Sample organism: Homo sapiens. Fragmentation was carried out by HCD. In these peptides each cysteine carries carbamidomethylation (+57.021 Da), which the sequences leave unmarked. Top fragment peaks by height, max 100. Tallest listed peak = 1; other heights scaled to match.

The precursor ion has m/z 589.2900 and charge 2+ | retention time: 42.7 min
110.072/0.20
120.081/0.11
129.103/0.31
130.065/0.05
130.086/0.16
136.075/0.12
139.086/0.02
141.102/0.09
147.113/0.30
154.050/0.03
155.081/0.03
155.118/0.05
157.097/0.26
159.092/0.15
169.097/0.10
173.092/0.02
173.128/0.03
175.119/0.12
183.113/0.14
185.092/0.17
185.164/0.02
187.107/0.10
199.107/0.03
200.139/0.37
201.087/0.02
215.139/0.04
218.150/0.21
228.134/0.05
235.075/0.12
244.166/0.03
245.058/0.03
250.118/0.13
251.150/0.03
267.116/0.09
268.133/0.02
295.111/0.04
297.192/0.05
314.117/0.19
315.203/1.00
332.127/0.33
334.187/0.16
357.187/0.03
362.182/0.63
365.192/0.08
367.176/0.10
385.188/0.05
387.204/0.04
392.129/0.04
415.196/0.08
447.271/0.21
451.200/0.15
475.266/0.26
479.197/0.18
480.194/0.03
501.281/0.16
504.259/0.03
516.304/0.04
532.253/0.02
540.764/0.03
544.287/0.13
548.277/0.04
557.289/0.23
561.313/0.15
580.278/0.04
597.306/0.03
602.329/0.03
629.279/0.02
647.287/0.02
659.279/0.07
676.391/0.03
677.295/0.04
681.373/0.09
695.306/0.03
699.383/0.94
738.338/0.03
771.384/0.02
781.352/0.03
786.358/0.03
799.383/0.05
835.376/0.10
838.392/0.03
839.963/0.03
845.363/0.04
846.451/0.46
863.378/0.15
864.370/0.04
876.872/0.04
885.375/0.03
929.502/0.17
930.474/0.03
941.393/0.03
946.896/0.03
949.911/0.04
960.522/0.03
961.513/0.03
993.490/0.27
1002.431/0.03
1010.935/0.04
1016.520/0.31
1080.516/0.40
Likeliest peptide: PSM[+15.9949]FPTWPAK
How sure: firm
PTMs: oxidation on M3; Chemical formula: C56H80N12O14S; Precursor mass error: +1.4 ppm; Intensity explained: 67%; Backbone bonds with an ion: 9 of 9; Observed mass: 1176.565 Da; Order not shown by the fragments: none
Annotated peaks:
120.081: Imm-F
129.103: y1-H2O+
130.086: y1-NH3+
141.102: internal PA-CO
147.113: y1+
157.097: a2+
159.092: Imm-W
169.097: internal PA
185.092: b2+
199.107: internal PT
200.139: y2-H2O+
218.150: y2+
235.075: internal SM[+15.9949]
267.116: internal M[+15.9949]F-CO
295.111: internal M[+15.9949]F
297.192: y3-H2O+
314.117: b3-H2O+
315.203: y3+
332.127: b3+
367.176: internal PTW-H2O
385.188: internal PTW
415.196: b4-CH4SO+
451.200: a4+
479.197: b4+
501.281: y4+
532.253: y9-NH3++
540.764: y9++
557.289: prec-CH4SO++
580.278: prec-H2O++
602.329: y5+
659.279: b6-H2O+
677.295: b6+
681.373: y6-H2O+
699.383: y6+
799.383: b7-CH4SO+
835.376: a7+
845.363: b7-H2O+
846.451: y7+
863.378: b7+
993.490: y8+
1016.520: y9-CH4SO+
1080.516: y9+